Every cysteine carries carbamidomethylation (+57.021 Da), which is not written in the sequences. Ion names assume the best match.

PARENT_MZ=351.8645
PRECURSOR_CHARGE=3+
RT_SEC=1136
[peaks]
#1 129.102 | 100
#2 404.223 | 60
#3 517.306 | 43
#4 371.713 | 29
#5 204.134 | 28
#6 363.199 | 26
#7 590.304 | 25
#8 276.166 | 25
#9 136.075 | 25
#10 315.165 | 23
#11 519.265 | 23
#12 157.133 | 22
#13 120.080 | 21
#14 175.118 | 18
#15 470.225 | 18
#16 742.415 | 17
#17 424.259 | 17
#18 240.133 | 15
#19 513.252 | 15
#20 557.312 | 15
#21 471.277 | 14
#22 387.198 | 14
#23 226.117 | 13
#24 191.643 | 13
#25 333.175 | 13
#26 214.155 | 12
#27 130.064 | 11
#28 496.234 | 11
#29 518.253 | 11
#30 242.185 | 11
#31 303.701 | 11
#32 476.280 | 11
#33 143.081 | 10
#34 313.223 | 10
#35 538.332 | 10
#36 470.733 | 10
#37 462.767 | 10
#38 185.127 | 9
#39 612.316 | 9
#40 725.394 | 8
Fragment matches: y6^2 363.199, y1 175.118, b7 742.415, b4-H2O 424.259, y4 513.252, a2 214.155, y4-NH3 496.234, y5 612.316, y6 725.394
First choice: QLSLVSNHR 0.90
Modified residues: none | Formula: C44H76N16O14 | Theoretical neutral mass: 1052.5727 Da | Error: -1.0 ppm | Matched intensity: 17% | Bond coverage: 5 of 8 | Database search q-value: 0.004 | Source protein: Protein Scribble homolog let-413 (let-413, O61967) | Protein positions: 502-510 | Species: Caenorhabditis elegans | Precursor neutral mass: 1052.572 Da | Stretches of unproven order: Q1-S3, S6-N7

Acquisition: Organism(s): Caenorhabditis elegans. Conditions of this sample: material: embryos; treatment: heat stress (26 °C); extract: GFP-Trap immunoprecipitation. Enzyme used for proteolysis: trypsin. Spectra from Orbitrap Exploris 480, fragmentation method HCD.